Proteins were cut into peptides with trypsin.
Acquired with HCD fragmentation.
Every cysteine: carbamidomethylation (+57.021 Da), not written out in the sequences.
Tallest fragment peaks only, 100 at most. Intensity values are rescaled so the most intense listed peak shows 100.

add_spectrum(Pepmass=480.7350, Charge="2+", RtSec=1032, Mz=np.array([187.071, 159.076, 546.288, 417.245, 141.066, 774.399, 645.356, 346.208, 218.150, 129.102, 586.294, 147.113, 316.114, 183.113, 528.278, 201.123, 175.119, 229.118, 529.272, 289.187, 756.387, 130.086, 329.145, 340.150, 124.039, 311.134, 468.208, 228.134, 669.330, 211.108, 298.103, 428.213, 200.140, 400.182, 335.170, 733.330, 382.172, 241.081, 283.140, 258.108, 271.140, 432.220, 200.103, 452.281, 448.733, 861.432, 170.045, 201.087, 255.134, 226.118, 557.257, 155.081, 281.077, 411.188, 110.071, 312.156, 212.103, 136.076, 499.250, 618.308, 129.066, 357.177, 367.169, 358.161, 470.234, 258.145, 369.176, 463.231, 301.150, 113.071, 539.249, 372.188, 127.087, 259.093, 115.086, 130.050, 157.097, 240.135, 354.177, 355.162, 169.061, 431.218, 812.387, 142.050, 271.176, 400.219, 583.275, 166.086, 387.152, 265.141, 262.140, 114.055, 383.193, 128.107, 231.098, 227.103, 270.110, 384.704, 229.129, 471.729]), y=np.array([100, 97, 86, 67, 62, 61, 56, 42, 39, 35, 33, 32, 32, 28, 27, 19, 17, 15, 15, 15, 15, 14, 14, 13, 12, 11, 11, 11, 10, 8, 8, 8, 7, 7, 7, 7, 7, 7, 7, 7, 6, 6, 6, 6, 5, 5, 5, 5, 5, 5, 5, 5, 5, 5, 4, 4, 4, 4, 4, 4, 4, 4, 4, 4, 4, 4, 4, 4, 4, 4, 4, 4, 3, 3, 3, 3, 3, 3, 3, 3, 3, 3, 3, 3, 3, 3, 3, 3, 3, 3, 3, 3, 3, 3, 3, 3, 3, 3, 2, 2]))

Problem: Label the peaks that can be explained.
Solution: 147.11 [y1 +K], 218.15 [y2 +A], 289.19 [y3 +A], 346.21 [y4 +G], 417.25 [y5 +A], 546.29 [y6 +E], 645.36 [y7 +V], 774.40 [y8 +E], 187.07 [b2 +GE], 316.11 [b3 +E], 129.10 [y1-H2O], 130.09 [y1-NH3], 200.14 [y2-H2O], 201.12 [y2-NH3], 271.18 [y3-H2O], 400.22 [y5-NH3], 528.28 [y6-H2O], 756.39 [y8-H2O], 169.06 [b2-H2O], 298.10 [b3-H2O], 159.08 [a2], 471.73 [prec-H2O++], 129.07 [internal AG], 200.10 [internal AGA], 201.09 [internal EA], 211.11 [internal EV-H2O], 229.12 [internal EV], 231.10 [internal EE-CO], 241.08 [internal EE-H2O], 258.11 [internal EAG], 259.09 [internal EE], 271.14 [internal AGAA], 329.15 [internal EAGA], 340.15 [internal EEV-H2O], 357.18 [internal VEAG], 358.16 [internal EEV]

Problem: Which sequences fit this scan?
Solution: GEEVEAGAAK (firm)

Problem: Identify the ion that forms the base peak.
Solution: The identity of the m/z 187.071 peak is b2: the first 2 residues (GE), charge 1+.

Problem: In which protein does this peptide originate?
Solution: Inositol 1,4,5-trisphosphate-gated calcium channel ITPR3 (ITPR3, Q14573), residues 1136 to 1145.

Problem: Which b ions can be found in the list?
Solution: b2 and b3.

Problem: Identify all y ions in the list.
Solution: y1, y2, y3, y4, y5, y6, y7 and y8.